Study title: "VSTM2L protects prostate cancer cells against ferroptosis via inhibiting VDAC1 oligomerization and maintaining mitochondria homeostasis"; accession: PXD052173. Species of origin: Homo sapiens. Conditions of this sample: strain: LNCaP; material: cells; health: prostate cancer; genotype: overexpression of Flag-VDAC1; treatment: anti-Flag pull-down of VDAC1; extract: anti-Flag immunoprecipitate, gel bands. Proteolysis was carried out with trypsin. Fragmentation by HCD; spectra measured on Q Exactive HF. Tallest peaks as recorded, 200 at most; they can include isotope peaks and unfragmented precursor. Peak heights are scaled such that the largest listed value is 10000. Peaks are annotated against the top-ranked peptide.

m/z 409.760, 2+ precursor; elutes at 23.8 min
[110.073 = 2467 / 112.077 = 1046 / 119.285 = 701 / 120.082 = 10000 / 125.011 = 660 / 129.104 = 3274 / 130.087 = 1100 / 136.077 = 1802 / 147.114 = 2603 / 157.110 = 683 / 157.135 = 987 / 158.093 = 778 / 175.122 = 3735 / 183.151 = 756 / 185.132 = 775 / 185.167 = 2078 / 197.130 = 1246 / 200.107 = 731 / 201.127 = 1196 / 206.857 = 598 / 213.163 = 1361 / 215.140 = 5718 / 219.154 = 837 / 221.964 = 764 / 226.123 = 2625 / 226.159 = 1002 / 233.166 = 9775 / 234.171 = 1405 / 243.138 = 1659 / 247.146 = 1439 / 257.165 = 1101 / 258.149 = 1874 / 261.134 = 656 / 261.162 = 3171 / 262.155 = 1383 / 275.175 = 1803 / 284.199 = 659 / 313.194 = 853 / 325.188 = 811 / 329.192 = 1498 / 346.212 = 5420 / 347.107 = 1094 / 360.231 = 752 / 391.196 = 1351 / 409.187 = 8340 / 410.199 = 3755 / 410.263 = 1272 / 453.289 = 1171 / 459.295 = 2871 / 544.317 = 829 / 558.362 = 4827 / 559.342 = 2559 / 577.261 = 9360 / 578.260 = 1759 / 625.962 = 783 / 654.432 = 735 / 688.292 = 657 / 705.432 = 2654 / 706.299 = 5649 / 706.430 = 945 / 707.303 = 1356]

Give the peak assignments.
mz,ion
147.114,y1
275.175,y2
346.212,y3
459.295,y4
558.362,y5
705.432,y6
261.162,b2
360.231,b3
129.104,y1-H2O
130.087,y1-NH3
257.165,y2-H2O
258.149,y2-NH3
233.166,a2
157.135,int IA-CO
185.132,int IA
185.167,int VI-CO
200.107,int AQ
213.163,int VI
247.146,int FV
284.199,int VIA
120.082,F immonium
234.171,a2 13C
706.430,y6 13C

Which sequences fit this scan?
1. LFVIAQK, probability 0.99

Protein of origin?
Probable U3 small nucleolar RNA-associated protein 11 (UTP11, Q9Y3A2), residues 212 to 218.

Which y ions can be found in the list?
y1, y2, y3, y4, y5 and y6.

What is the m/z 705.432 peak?
The m/z 705.432 peak is y6, meaning the last 6 residues (FVIAQK), charge 1+.

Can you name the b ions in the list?
b2 and b3.